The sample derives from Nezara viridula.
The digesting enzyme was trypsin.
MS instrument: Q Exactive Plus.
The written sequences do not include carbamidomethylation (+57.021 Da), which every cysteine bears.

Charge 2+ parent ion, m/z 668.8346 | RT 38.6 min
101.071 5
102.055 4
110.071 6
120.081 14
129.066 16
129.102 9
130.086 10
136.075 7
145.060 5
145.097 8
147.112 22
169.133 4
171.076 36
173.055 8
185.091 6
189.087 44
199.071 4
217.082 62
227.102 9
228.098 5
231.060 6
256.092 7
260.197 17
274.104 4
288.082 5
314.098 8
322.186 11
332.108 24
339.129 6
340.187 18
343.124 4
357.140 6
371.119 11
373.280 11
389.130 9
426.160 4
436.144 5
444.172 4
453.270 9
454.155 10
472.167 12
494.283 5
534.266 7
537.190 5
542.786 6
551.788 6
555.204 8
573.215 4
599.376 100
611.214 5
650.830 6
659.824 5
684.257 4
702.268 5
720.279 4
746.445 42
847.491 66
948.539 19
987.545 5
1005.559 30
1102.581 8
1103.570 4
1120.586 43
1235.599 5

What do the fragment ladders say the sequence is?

A precursor at m/z 668.8346 with charge 2+ means a neutral mass of 1335.655 Da.

y series | from C-terminus | start H2O + H+ (19.018):
y1 147.112: +128.094 = K
y2 260.197: +113.085 = L/I
y3 373.280: +113.083 = L/I
y5 599.376: +226.096 = possibly E + P
y6 746.445: +147.069 = F
y7 847.491: +101.046 = T
y8 948.539: +101.048 = T
y9 1005.559: +57.020 = G
y10 1120.586: +115.027 = D
From: last y ion; to: whole peptide (MH+); difference: 216.08 = possibly D + T, or E + S

The b series goes from the N-terminus, and its starting value is a proton (1.007):
b2 217.082: +216.075 = possibly D + T, or E + S
b3 332.108: +115.026 = D
b4 389.130: +57.022 = G

That gives [gap 216.075]DGTTF[gap 226.096]LLK; these steps do not settle the rest. I and L are not distinguished.

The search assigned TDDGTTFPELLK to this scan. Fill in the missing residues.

216.075 Da is TD, whose residues add up to 216.075.
226.096 Da is PE, whose residues add up to 226.095.
Calculated mass 1335.656 Da; observed 1335.655 Da.

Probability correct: 99%
Interpreted peaks: 102.055 imm(E); 120.081 imm(F); 129.102 y1-H2O; 130.086 y1-NH3; 145.060 int(DG-CO); 147.112 y1; 173.055 int(DG); 189.087 a2; 199.071 b2-H2O; 217.082 b2; 227.102 int(PE); 231.060 int(DD); 256.092 int(DGT-H2O); 260.197 y2; 274.104 int(DGT); 288.082 int(DDG); 314.098 b3-H2O; 332.108 b3; 340.187 int(PEL); 371.119 b4-H2O; 373.280 y3; 389.130 b4; 453.270 int(PELL); 472.167 b5-H2O; 494.283 y9-H2O^2; 551.788 y10-H2O^2; 573.215 b6-H2O; 599.376 y5; 659.824 prec-H2O^2; 720.279 b7-H2O; 746.445 y6; 847.491 y7; 948.539 y8; 987.545 y9-H2O; 1005.559 y9; 1102.581 y10-H2O; 1103.570 y10-NH3; 1120.586 y10